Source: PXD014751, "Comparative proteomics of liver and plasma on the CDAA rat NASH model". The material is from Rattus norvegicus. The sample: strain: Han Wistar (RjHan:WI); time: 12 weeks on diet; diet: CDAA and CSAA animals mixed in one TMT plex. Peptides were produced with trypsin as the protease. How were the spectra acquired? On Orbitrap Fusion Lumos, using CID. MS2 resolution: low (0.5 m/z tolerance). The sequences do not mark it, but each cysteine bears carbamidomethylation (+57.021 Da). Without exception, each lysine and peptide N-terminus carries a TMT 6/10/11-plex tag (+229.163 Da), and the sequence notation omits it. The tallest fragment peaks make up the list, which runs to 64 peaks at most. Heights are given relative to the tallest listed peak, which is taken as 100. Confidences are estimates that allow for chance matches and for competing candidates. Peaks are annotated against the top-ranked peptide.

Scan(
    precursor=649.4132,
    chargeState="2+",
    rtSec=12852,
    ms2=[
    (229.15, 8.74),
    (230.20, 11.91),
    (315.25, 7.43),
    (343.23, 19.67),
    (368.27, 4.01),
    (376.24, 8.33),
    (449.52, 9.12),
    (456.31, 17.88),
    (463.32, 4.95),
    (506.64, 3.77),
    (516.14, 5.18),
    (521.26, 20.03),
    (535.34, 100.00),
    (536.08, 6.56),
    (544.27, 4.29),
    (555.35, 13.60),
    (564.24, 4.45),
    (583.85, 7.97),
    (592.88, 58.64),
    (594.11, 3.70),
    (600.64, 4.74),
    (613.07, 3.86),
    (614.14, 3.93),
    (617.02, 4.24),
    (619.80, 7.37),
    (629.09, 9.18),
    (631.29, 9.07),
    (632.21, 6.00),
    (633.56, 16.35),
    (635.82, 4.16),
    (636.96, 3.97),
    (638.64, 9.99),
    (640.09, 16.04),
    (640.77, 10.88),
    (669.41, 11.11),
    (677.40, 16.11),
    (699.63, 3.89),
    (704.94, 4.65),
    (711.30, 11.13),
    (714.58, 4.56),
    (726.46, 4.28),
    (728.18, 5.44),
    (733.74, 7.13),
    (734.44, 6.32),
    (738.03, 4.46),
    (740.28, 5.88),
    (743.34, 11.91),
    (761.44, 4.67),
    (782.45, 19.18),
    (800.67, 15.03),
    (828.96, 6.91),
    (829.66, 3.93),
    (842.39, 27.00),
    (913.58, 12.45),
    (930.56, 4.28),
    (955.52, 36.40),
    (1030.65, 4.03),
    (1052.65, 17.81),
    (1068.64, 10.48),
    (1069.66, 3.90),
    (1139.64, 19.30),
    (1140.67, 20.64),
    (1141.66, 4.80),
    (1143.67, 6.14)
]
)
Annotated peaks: 535.34 is b7(2+), 955.52 is y8, 842.39 is y7, 343.23 is b1, 782.45 is b5, 456.31 is b2, 1052.65 is b7-17, 555.35 is b3, 913.58 is b6, 743.34 is y6, 669.41 is b4, 229.15 is y2, 315.25 is a1, 368.27 is y3-17, 1069.66 is b7
Best match: LIVNLMRPL, probability 0.99
Modifications: only the fixed ones | Chemical formula: C57[13C]4H109N14[15N]O13S | Theoretical neutral mass: 1296.8155 Da | Share of listed intensity explained: 42% | Bonds covered: 7 of 8 | Measured neutral mass: 1296.812 Da | Specificity: one end was not made by the enzyme | Order taken from the database: P8-L9